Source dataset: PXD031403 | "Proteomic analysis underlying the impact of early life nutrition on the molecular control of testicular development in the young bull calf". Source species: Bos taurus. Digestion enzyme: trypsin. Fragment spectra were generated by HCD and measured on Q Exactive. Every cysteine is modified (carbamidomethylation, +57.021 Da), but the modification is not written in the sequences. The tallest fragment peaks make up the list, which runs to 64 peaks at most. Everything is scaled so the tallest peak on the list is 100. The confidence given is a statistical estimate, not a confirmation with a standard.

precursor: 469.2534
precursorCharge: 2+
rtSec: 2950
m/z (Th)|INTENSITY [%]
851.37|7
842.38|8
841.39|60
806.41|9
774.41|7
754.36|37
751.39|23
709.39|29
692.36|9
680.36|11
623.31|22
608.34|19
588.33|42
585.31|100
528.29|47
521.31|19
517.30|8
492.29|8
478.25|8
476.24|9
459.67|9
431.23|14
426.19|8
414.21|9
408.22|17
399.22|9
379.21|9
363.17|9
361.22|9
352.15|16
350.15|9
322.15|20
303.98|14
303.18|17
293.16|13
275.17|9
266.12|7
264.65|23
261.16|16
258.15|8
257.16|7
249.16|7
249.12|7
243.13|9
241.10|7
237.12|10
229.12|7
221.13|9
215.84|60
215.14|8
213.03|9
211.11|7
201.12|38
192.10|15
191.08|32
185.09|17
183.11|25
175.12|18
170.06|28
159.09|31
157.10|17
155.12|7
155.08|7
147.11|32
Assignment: EVTSLFNK
Match probability: 0.99
Formula: C42H68N10O14
Theoretical neutral mass: 936.4916 Da
Mass error: +0.6 ppm
Matched intensity: 17%
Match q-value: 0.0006
Protein match: Testis development related protein (TDRP, A0AAA9TVJ2)
Position in protein: 197-204
Measured neutral mass: 936.492 Da
Residues whose order the peaks leave open: E1-V2
Peak labels:
m/z 147.11: y1
m/z 261.16: y2
m/z 408.22: y3
m/z 521.31: y4
m/z 608.34: y5
m/z 709.39: y6
m/z 229.12: b2
m/z 692.36: y6-NH3
m/z 211.11: b2-H2O
m/z 201.12: a2